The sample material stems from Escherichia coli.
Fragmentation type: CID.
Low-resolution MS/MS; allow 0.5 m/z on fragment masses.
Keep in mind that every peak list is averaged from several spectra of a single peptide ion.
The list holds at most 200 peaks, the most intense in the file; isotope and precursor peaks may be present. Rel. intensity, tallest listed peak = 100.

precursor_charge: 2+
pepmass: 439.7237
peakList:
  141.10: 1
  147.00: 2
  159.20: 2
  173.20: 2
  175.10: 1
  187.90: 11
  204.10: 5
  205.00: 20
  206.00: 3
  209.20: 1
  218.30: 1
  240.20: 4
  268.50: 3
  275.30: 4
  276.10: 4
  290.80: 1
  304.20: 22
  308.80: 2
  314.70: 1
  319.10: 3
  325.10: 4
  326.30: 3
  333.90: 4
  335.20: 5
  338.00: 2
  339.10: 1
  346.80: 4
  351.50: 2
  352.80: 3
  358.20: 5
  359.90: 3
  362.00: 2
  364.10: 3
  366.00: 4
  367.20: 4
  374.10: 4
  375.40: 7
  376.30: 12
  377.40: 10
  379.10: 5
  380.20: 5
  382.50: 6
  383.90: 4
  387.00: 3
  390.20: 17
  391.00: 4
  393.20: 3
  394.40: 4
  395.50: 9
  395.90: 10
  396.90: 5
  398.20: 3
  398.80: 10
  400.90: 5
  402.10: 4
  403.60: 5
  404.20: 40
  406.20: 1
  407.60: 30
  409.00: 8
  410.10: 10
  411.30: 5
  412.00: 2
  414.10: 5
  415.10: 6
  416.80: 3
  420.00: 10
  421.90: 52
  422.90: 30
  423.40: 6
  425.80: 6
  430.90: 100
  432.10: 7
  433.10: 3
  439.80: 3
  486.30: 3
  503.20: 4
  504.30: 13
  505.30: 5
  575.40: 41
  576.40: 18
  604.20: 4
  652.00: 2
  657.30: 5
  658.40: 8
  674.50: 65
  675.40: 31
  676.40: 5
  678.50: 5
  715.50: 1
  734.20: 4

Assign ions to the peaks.
205.00 b2, 275.30 y3, 304.20 b3, 376.30 y4, 430.90 parent-H2O^2+, 504.30 y5, 505.30 y5 iso1, 575.40 y6, 576.40 y6 iso1, 658.40 b7-NH3, 674.50 y7

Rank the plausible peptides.
GM(+15.99)VAQTAGK
Conf.: 99%

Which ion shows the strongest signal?
m/z 430.90 is labelled parent-H2O^2+, which refers to the whole peptide after loss of water.

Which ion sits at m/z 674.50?
mz=674.50; ion=y7; description=the last 7 residues (VAQTAGK), charge 1+

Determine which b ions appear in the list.
b2 and b3.